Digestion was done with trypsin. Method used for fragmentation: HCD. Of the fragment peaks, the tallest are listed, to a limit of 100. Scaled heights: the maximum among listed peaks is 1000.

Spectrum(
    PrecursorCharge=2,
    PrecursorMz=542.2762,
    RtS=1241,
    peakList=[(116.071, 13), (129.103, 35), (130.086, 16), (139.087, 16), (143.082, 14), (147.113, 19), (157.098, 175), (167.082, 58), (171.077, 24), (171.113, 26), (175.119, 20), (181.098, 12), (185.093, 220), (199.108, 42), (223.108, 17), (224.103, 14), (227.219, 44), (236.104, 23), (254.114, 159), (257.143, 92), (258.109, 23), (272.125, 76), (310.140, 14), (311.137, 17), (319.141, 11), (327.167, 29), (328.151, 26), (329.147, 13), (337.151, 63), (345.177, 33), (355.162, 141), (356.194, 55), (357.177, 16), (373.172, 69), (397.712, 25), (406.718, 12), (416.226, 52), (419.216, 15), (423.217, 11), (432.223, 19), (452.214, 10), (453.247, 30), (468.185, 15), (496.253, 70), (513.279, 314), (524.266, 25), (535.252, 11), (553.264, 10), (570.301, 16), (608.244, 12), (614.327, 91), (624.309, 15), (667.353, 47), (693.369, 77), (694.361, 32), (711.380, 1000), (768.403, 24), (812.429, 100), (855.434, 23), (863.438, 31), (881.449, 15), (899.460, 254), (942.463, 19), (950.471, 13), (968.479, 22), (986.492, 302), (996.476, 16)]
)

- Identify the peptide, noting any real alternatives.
  PSSTPTPPSGR
Estimated probability: 99%

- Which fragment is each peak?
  [(157.10, "a2"), (167.08, "b2-H2O"), (171.11, "int TP-CO"), (175.12, "y1"), (181.10, "int TP-H2O"), (185.09, "b2"), (199.11, "int TP"), (254.11, "b3-H2O"), (257.14, "y5++"), (272.13, "b3"), (345.18, "a4"), (355.16, "b4-H2O"), (356.19, "y7++"), (373.17, "b4"), (397.71, "y8-H2O++"), (406.72, "y8++"), (416.23, "y4"), (452.21, "b5-H2O"), (496.25, "y5-NH3"), (513.28, "y5"), (553.26, "b6-H2O"), (614.33, "y6"), (693.37, "y7-H2O"), (711.38, "y7"), (812.43, "y8"), (881.45, "y9-H2O"), (899.46, "y9"), (968.48, "y10-H2O"), (986.49, "y10")]

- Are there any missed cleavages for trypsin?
  No missed sites.

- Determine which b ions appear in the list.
  b2, b3 and b4.